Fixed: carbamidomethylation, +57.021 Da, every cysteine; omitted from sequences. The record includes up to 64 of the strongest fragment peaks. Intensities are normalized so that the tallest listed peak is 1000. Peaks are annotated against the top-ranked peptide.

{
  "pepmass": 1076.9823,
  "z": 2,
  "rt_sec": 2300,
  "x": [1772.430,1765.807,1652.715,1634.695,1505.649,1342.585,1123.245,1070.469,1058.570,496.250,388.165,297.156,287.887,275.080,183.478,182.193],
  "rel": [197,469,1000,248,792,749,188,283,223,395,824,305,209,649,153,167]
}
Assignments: {"b2": 275.080, "b3": 388.165, "y4": 496.250, "y10": 1070.469, "y14": 1505.649, "y15-H2O": 1634.695, "y15": 1652.715, "y16": 1765.807}
Peptide: NCIIFYGSQTGTAEDYASR (0.90)
Modifications: only the fixed ones | Molecular formula: C92H137N25O33S | Mass error: -1.4 ppm | Share of listed intensity explained: 68% | Protein: NADPH--cytochrome P450 reductase (cprA, G0S5R5) | Position in protein: 178-196 | Protein's organism: Chaetomium thermophilum

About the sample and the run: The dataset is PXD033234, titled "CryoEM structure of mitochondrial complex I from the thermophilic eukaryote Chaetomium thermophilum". Organism(s): Thermochaetoides thermophila. The peptides result from digestion with trypsin. Peptides were fragmented with HCD and the spectra were recorded on Orbitrap Fusion Lumos.